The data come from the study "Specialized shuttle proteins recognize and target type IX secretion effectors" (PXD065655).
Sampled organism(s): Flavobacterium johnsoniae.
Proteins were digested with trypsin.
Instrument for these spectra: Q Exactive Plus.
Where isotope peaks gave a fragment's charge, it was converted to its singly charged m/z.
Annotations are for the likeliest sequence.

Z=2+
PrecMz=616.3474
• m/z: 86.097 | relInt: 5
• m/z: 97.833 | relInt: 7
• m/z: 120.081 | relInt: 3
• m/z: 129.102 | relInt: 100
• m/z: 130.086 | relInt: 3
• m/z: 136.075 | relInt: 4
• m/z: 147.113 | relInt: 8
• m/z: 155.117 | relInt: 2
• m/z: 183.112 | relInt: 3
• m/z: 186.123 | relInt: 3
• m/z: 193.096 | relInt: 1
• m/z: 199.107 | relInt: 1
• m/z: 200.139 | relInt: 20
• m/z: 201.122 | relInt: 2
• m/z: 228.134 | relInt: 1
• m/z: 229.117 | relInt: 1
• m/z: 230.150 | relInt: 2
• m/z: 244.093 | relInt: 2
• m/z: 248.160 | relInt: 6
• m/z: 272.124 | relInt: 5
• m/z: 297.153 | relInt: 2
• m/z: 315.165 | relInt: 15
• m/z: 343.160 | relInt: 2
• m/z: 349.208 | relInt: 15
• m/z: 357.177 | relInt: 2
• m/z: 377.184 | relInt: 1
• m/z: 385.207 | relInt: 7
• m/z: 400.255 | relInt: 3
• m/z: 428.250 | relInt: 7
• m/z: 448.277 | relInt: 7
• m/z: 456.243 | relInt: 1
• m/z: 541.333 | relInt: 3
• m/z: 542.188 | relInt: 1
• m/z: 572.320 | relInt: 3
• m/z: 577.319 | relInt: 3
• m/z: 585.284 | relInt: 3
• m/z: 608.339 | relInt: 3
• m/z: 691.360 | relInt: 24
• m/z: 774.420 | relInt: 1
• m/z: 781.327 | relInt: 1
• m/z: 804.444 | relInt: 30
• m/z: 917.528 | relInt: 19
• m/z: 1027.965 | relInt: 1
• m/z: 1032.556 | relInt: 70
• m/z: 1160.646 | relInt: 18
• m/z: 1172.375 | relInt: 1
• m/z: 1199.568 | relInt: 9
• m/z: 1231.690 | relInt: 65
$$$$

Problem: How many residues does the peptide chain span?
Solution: Length: 11 residues.

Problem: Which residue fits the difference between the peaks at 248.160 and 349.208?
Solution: Observed difference: 101.048. Matching residue: threonine (T). Residue mass: 101.048.

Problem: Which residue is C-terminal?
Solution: Lysine (K)

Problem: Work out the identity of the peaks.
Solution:
imm. L/I 86.097
y1-H2O 129.102
y1-NH3 130.086
y1 147.113
b2-NH3 183.112
b2 200.139
internal VT 201.122
internal LN 228.134
internal DL 229.117
y2-H2O 230.150
internal NE 244.093
y2 248.160
b3-H2O 297.153
b3 315.165
internal NEV 343.160
y3 349.208
internal LNE 357.177
a4 400.255
b4 428.250
y4 448.277
internal DLLN 456.243
b5 541.333
y10-NH3^2 572.320
y5 577.319
y6 691.360
y7 804.444
y8 917.528
y9 1032.556
y10 1160.646
prec 1231.690

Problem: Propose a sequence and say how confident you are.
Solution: AKDLLNEVTTK
Estimated probability: 99%

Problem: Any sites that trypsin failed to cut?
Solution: Yes, 1; the enzyme did not cut after K2.

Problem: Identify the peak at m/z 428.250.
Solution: m/z 428.250 is labelled b4, which refers to the first 4 residues (AKDL), charge 1+.

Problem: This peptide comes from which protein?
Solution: Outer membrane lipoprotein-sorting protein (SAMN05444388_106153, A0A1M5Q2X5), residues 41 to 51.